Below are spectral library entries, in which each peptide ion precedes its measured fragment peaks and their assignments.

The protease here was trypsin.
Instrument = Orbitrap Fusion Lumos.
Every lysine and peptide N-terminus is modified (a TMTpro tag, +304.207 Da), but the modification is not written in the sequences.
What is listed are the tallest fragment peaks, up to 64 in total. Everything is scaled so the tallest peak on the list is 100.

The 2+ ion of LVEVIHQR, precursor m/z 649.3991
175.119 12 y1
204.407 2
215.066 12
226.825 32
230.169 12
266.125 4
286.150 6 y2-NH3
305.214 9 whole tag
316.162 3
329.079 3
343.141 2
346.106 5
390.303 6 a1
404.281 4
418.298 15 b1
423.209 11 y3-NH3
430.202 4
440.235 7 y3
447.229 7
451.320 12
490.292 5
493.293 6
498.311 4 b6^2
517.366 7 b2
540.175 2
553.318 4 y4
557.198 3
564.330 9
610.294 17
619.386 3
629.393 4
640.886 13 precursor-NH3^2
646.407 16 b3
652.388 15 y5
693.354 3
717.483 3 a4
723.377 12
733.458 2
745.344 3
745.479 20 b4
781.430 11 y6
824.421 26
825.435 4
840.501 3
858.560 15 b5
880.502 17 y7
917.458 3
934.471 3
935.462 3
952.483 6
966.552 4
968.561 3
969.561 4
993.583 5
995.615 4 b6
1047.588 3
1068.628 15
1082.644 3
1124.646 6
1125.647 13
1136.654 27
1140.665 62
1142.672 100
1170.667 6
Certainty: almost certain

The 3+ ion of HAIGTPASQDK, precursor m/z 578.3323
110.071 20 imm(H)
141.102 9
221.640 16 b1^2
226.822 35
230.170 12
256.129 6 internal-GTP
257.159 12 b2^2
285.149 9
286.155 17
299.060 5
299.703 15
305.214 17 whole tag
313.144 15
314.148 33
316.150 10
342.211 17 b4^2
355.070 9
356.070 17
383.730 29 b5-H2O^2
392.736 10 b5^2
414.278 38 a1
442.273 100 b1
451.319 40 y1
475.269 10 y6^2
477.209 12
479.215 6
490.281 8
513.309 37 b2
527.803 6
560.343 7
566.346 27 y2
569.316 9
576.281 6
580.362 24
605.336 23
626.393 17 b3
676.404 4
677.384 9 y3-NH3
679.430 27
683.418 12 b4
694.406 11 y3
704.404 13
740.443 4
745.526 3
756.468 3 a5
766.451 13 b5-H2O
781.437 25 y4
784.463 14 b5
823.437 3
833.448 9
842.492 34
851.467 4
852.467 11 y5
949.526 13 y6
979.555 5
983.507 6
998.512 8
999.520 10
1001.506 3
1249.758 3
1285.281 3
1522.504 3
Certainty: almost certain

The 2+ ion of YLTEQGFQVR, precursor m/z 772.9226
136.075 9 imm(Y)
175.119 10 y1
226.821 8
229.081 5
230.170 14
257.160 3 y2-NH3
305.214 12 whole tag
388.287 5
418.298 8
433.783 3
434.255 5
440.283 6 a1
451.319 12
468.277 17 b1
498.769 4
508.341 6
517.366 10
565.363 5
579.377 8
581.361 9 b2
586.388 3
604.398 9
606.334 5 y5
641.866 4
652.395 9
682.408 6 b3
694.404 9
698.409 4
734.393 17 y6
762.930 6
763.918 3 precursor-H2O^2
767.384 4
793.474 4
804.458 4
811.452 8 b4
822.470 9
863.436 5 y7
866.563 3
869.978 4
872.476 3
903.448 3
903.952 10
939.511 6 b5
964.483 10 y8
996.531 10 b6
1009.021 6
1077.566 16 y9
1080.601 5
1100.557 3
1143.600 5 b7
1240.627 7
1271.656 4 b8
1297.651 3
1315.671 13
1371.696 8
1372.695 11
1383.700 27
1387.711 39
1388.716 53
1389.717 100
1415.707 3
1416.713 3
1417.711 8
1451.768 4
Certainty: almost certain

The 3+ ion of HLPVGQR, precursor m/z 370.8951
149.045 4
167.055 11
169.052 5
169.133 4
175.119 4 y1
207.643 10
221.640 6 b1^2
226.816 3
266.999 3
268.978 7
278.663 5 y5^2
281.051 9
283.049 2
285.009 100
299.061 72
301.058 16
303.020 11
305.214 4 whole tag
338.227 3
338.729 20
355.070 69
360.199 10 y3
373.080 6
414.279 11 a1
441.271 1
442.241 1 y4-NH3
442.273 26 b1
448.328 1
459.267 11 y4
518.323 2
519.324 4
521.329 4
539.293 2 y5-NH3
555.357 3 b2
556.320 22 y5
585.324 3
669.402 1 y6
Certainty: almost certain

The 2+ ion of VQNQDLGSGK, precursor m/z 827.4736
114.819 6
220.315 5
226.822 100
230.170 14
305.215 12 whole tag
354.357 5
376.289 17 a1
404.282 27 b1
451.318 9 y1
452.842 5
508.341 15 y2
532.341 14 b2
615.372 6
623.559 5
626.526 5
652.395 22 y4
745.485 6
765.478 24 y5
818.964 7 precursor-NH3^2
880.503 11 y6
889.470 33 b5
1002.552 14 b6
1122.599 6 y8
1155.822 9
1233.629 9 y9-NH3
1406.767 7
1478.813 9
1481.804 7
1492.802 12
1496.815 25
1498.822 53
Certainty: almost certain